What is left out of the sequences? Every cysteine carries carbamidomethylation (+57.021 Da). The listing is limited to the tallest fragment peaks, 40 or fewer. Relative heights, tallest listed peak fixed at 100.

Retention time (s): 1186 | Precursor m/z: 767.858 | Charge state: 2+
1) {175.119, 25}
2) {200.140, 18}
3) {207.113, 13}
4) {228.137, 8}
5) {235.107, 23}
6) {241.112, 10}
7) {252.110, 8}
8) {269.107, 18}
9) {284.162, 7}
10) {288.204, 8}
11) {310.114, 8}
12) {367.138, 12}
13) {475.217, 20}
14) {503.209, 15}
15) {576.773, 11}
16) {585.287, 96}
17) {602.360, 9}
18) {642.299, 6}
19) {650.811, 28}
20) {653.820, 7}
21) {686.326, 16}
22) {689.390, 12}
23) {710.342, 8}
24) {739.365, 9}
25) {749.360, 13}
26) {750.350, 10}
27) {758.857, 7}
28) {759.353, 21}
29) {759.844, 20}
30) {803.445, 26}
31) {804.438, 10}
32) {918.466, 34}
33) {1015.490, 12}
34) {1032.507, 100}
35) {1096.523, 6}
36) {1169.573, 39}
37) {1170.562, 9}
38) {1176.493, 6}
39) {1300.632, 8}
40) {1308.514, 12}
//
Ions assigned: 175.119 y1 +R, 288.204 y2 +I, 602.360 y6, 689.390 y7 +S, 803.445 y8 +N, 918.466 y9 +D, 1032.507 y10 +N, 1169.573 y11 +H, 585.287 y11(2+), 1300.632 y12 +M, 650.811 y12(2+), 686.326 y13(2+) +A, 235.107 b2 +YA, 503.209 b4 +MH, 1015.490 y10-NH3, 576.773 y11-NH3(2+), 642.299 y12-NH3(2+), 207.113 a2, 475.217 a4, 758.857 p-H2O(2+), 759.353 p-NH3(2+), 228.137 internal GGL, 241.112 internal MH-CO, 252.110 internal HN, 269.107 internal MH, 367.138 internal HND
Putative peptide: YAMHNDNSSGGLIR (prob. 99%)
Modified residues: none | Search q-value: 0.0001

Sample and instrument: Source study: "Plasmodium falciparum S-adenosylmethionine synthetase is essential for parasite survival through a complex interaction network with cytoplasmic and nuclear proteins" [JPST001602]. Digestion of the proteins employed trypsin. Note that fragmentation was by HCD.